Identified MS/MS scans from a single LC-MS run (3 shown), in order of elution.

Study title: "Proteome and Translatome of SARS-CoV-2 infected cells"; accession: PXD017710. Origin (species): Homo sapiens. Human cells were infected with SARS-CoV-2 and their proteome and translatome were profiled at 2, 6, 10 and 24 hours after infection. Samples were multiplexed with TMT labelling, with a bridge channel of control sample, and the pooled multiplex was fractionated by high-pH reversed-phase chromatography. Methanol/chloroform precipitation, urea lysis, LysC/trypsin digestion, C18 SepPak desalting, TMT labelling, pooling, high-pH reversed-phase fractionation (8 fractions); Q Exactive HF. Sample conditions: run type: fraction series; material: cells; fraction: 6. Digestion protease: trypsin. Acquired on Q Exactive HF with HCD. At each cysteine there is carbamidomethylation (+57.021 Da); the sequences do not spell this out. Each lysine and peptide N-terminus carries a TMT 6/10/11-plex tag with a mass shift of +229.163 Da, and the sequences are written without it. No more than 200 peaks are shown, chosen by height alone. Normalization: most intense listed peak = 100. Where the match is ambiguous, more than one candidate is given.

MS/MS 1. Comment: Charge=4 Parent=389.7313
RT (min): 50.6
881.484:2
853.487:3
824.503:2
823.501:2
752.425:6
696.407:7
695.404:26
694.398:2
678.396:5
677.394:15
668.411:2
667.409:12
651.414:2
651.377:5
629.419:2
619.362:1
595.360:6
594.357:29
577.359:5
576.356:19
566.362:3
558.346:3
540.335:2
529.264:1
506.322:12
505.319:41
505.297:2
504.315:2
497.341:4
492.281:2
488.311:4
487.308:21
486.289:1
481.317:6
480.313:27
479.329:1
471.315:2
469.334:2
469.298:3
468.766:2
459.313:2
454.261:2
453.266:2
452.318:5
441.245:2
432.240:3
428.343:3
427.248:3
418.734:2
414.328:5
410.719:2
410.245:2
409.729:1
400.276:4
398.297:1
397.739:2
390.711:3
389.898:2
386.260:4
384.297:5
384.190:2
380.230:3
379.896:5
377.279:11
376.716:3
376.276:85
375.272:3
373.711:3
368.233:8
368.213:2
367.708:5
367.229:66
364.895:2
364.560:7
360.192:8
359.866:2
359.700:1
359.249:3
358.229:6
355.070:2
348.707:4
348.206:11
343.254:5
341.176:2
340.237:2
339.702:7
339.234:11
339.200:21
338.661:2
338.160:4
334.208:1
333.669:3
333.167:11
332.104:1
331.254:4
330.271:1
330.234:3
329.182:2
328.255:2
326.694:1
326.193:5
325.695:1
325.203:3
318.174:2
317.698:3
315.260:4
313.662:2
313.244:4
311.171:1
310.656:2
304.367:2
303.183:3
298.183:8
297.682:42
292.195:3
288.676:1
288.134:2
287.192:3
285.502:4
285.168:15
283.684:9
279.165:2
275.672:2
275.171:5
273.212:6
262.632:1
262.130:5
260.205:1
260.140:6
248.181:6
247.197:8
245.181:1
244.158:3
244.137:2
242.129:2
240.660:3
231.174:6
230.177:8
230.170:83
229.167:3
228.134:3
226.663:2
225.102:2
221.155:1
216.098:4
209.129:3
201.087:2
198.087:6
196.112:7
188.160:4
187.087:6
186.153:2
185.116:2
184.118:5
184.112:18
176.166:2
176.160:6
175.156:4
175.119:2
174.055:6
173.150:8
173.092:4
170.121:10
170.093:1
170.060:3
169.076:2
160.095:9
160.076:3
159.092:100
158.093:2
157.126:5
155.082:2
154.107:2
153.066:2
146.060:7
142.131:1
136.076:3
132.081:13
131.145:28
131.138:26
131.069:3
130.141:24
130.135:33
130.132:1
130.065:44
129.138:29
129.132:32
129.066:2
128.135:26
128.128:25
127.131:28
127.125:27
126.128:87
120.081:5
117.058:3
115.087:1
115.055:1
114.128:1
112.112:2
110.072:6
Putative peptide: HINTWVAEK
Confidence in the match: 0.99
Modified residues: only the fixed ones
Cleavages seen: 8 of 8
Measured neutral mass: 1554.896 Da
Fragment annotation:
imm(H)	110.072
tag reporter	126.128
tag reporter	127.125
tag reporter	127.131
tag reporter	128.128
tag reporter	128.135
tag reporter	129.132
tag reporter	129.138
tag reporter	130.132
tag reporter	130.135
tag reporter	130.141
tag reporter	131.138
tag reporter	131.145
imm(W)	159.092
imm(W) isotope	160.095
internal AE-CO	173.092
b1++	184.118
internal NT-H2O	198.087
internal AE	201.087
internal NT	216.098
internal IN	228.134
tag ion	230.170
tag ion isotope	231.174
b2++	240.660
y2-H2O++	244.158
internal TW-CO	260.140
internal TW	288.134
b3++	297.682
b3++ isotope	298.183
internal INT-H2O	311.171
internal INT	329.182
b4-H2O++	339.200
a1	339.234
b4-H2O++ isotope	339.702
a1 isotope	340.237
b4++	348.206
b4++ isotope	348.707
y1-NH3	359.249
b1	367.229
b1 isotope	368.233
y1	376.276
y1 isotope	377.279
b5-H2O++	432.240
b5++	441.245
a2	452.318
b2	480.313
b2 isotope	481.317
y2-H2O	487.308
y2-H2O isotope	488.311
y2	505.319
y2 isotope	506.322
y3-H2O	558.346
a3	566.362
y3	576.356
y3 isotope	577.359
b3	594.357
b3 isotope	595.360
a4	667.409
a4 isotope	668.411
b4-H2O	677.394
b4-H2O isotope	678.396
b4	695.404
b4 isotope	696.407
a5	853.487
b5	881.484

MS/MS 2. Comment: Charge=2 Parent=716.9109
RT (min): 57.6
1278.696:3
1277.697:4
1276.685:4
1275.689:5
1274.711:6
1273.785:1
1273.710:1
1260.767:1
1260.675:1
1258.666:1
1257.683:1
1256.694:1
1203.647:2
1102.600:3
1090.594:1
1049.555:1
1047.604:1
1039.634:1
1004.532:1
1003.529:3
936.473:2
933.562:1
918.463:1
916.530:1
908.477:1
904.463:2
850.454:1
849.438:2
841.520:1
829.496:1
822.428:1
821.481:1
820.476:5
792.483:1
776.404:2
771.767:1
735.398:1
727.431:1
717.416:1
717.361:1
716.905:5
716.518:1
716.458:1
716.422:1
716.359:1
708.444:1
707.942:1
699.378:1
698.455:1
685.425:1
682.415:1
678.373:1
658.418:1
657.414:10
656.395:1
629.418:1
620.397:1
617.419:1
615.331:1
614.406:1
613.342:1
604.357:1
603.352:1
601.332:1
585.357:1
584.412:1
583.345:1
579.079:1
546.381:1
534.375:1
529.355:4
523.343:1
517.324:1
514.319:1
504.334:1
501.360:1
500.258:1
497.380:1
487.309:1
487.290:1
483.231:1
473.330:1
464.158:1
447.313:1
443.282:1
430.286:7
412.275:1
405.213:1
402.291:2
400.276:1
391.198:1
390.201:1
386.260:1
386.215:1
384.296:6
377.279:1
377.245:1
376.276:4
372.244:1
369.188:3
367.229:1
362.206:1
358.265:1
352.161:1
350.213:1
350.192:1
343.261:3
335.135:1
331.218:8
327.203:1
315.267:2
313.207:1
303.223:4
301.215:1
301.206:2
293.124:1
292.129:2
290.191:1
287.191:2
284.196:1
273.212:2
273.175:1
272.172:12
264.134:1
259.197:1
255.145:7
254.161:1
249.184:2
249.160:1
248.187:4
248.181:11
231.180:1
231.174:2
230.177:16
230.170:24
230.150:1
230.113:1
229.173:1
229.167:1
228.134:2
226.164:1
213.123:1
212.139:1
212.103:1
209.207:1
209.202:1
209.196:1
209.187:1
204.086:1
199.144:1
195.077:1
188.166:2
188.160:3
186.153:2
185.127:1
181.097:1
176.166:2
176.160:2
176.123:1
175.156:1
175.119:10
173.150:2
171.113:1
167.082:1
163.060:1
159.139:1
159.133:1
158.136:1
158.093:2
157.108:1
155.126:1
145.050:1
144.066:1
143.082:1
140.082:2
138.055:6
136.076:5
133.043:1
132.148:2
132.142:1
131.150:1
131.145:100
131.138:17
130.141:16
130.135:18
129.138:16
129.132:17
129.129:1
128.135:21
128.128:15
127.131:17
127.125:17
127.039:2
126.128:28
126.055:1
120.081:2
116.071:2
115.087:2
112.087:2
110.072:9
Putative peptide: TVVQYLNNPR
Confidence in the match: 0.99
Modified residues: only the fixed ones
Cleavages seen: 9 of 9
Measured neutral mass: 1431.807 Da
Fragment annotation:
imm(R-NH3)	112.087
tag reporter	126.128
tag reporter	127.125
tag reporter	127.131
tag reporter	128.128
tag reporter	128.135
tag reporter	129.129
tag reporter	129.132
tag reporter	129.138
tag reporter	130.135
tag reporter	130.141
tag reporter	131.138
tag reporter	131.145
tag reporter	131.150
tag reporter isotope	132.142
tag reporter isotope	132.148
imm(Y)	136.076
y1-H2O	157.108
y1-NH3	158.093
y1	175.119
y1 isotope	176.123
tag ion	230.170
tag ion isotope	231.174
y2-H2O	254.161
y2-NH3	255.145
y2	272.172
y2 isotope	273.175
a1	303.223
internal VVQ	327.203
b1	331.218
y3-NH3	369.188
y3	386.215
internal VQY	391.198
a2	402.291
internal QYL	405.213
b2-H2O	412.275
b2	430.286
y4-NH3	483.231
y4	500.258
a3	501.360
b3	529.355
y5	613.342
a4	629.418
b4	657.414
b4 isotope	658.418
p++	716.905
y6	776.404
a5	792.483
b5	820.476
b5 isotope	821.481
y7	904.463
b6-NH3	916.530
b6	933.562
y8	1003.529
y8 isotope	1004.532
b7	1047.604
y9	1102.600

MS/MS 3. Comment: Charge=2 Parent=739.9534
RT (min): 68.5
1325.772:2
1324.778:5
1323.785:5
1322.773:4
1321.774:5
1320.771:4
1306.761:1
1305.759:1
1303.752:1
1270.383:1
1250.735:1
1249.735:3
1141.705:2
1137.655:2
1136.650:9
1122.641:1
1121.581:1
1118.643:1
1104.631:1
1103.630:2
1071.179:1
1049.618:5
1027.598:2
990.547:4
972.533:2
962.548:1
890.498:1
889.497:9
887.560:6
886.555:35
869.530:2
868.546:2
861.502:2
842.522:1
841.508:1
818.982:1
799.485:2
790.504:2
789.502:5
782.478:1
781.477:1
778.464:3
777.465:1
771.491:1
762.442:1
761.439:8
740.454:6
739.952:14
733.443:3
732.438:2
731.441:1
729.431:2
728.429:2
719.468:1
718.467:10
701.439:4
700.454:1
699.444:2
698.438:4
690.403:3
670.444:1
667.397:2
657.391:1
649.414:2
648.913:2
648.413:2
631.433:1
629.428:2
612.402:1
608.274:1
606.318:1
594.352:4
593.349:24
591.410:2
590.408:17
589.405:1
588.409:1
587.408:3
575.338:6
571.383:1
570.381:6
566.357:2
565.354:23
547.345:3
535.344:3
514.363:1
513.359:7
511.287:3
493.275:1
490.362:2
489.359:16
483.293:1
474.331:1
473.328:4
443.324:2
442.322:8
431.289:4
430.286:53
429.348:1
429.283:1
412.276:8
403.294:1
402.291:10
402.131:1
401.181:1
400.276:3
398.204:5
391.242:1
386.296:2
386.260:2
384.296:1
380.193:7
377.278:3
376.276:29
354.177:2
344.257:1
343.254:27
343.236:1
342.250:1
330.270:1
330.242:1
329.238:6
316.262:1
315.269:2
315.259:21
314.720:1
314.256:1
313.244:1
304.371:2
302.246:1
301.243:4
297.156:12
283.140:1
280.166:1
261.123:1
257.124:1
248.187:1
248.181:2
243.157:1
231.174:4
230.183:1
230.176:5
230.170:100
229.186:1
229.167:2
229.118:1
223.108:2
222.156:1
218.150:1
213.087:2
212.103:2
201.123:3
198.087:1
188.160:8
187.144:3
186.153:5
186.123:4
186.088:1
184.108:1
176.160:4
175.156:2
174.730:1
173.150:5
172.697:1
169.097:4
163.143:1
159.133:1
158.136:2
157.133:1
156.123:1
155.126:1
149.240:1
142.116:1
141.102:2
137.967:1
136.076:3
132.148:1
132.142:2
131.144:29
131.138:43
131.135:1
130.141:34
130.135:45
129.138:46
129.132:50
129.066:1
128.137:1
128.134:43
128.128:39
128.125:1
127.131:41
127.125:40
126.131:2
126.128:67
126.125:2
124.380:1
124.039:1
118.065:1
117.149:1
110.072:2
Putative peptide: LSYPAQTLK
Confidence in the match: 0.99
Modified residues: only the fixed ones
Cleavages seen: 8 of 8
Measured neutral mass: 1477.892 Da
Fragment annotation:
tag reporter	126.125
tag reporter	126.128
tag reporter	126.131
tag reporter	127.125
tag reporter	127.131
tag reporter	128.125
tag reporter	128.128
tag reporter	128.134
tag reporter	128.137
tag reporter	129.132
tag reporter	129.138
tag reporter	130.135
tag reporter	130.141
tag reporter	131.135
tag reporter	131.138
tag reporter	131.144
tag reporter isotope	132.142
tag reporter isotope	132.148
imm(Y)	136.076
internal PA-CO	141.102
internal PA	169.097
tag ion	230.170
tag ion isotope	231.174
internal YP	261.123
internal PAQ	297.156
a1	315.259
a1 isotope	316.262
b1	343.254
b1 isotope	344.257
y1	376.276
y1 isotope	377.278
internal PAQT	398.204
a2	402.291
a2 isotope	403.294
b2-H2O	412.276
b2	430.286
b2 isotope	431.289
y2	489.359
y2 isotope	490.362
internal PAQTL	511.287
a3	565.354
a3 isotope	566.357
b3-H2O	575.338
y3	590.408
y3 isotope	591.410
b3	593.349
b3 isotope	594.352
b4	690.403
y4-H2O	700.454
y4-NH3	701.439
y4	718.467
y4 isotope	719.468
p-NH3++	731.441
a5	733.443
p++	739.952
p++ isotope	740.454
b5	761.439
b5 isotope	762.442
y5-H2O	771.491
y5	789.502
y5 isotope	790.504
a6	861.502
y6-H2O	868.546
y6-NH3	869.530
y6	886.555
y6 isotope	887.560
b6	889.497
b6 isotope	890.498
a7	962.548
b7-H2O	972.533
b7	990.547
y7	1049.618
b8	1103.630
b8 isotope	1104.631
y8-H2O	1118.643
y8	1136.650
y8 isotope	1137.655